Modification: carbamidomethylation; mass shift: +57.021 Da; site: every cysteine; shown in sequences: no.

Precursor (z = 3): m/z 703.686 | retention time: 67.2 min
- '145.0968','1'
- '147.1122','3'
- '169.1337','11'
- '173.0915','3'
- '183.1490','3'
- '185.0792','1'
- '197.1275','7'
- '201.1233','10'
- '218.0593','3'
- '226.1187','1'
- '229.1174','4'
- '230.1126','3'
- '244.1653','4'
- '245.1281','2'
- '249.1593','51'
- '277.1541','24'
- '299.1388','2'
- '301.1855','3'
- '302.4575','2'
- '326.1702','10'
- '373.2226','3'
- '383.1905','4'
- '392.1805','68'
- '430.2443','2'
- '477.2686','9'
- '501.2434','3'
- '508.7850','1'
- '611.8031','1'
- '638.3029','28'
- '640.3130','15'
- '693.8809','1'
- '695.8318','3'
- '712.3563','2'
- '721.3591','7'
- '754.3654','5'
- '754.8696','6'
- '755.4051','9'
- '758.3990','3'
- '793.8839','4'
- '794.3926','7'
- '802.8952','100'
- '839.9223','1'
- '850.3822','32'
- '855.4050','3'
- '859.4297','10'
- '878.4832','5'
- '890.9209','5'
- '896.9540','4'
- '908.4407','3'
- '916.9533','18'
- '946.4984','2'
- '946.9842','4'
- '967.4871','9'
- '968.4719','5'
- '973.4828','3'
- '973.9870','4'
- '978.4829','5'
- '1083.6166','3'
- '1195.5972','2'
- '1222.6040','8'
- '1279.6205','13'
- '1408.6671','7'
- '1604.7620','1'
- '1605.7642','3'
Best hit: YLDIPVEGPFKPDHYRY
How sure: 0.99
Modified residues: none | Monoisotopic mass: 2108.0367 Da | Matched intensity: 82% | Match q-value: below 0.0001 | Source protein: Adenosylhomocysteinase (A0A7M6UV94) | Protein positions: 417-433 | Species: Nasonia vitripennis
Assignments:
- 501.2434: y3
- 638.3029: y4
- 850.3822: y6
- 978.4829: y7
- 1222.6040: y9
- 611.8031: y9++
- 1279.6205: y10
- 640.3130: y10++
- 1408.6671: y11
- 754.3654: y12++
- 1604.7620: y13
- 802.8952: y13++
- 859.4297: y14++
- 916.9533: y15++
- 973.4828: y16++
- 277.1541: b2
- 392.1805: b3
- 695.8318: y11-H2O++
- 793.8839: y13-H2O++
- 908.4407: y15-NH3++
- 249.1593: a2
- 169.1337: int. PV-CO
- 197.1275: int. PV
- 201.1233: int. LD-CO
- 229.1174: int. LD
- 245.1281: int. PF
- 326.1702: int. DIP
- 373.2226: int. PFK
- 383.1905: int. PVEG
- 430.2443: int. GPFK
- 754.8696: y12++ M+1
- 794.3926: y13-H2O++ M+1
- 973.9870: y16++ M+1

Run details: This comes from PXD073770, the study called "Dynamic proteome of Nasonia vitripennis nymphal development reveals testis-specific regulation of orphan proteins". Source organism: Nasonia vitripennis. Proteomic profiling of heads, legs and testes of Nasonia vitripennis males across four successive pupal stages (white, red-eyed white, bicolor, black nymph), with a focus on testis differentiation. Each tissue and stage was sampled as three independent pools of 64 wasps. Digest: trypsin. Instrument used: Q Exactive HF.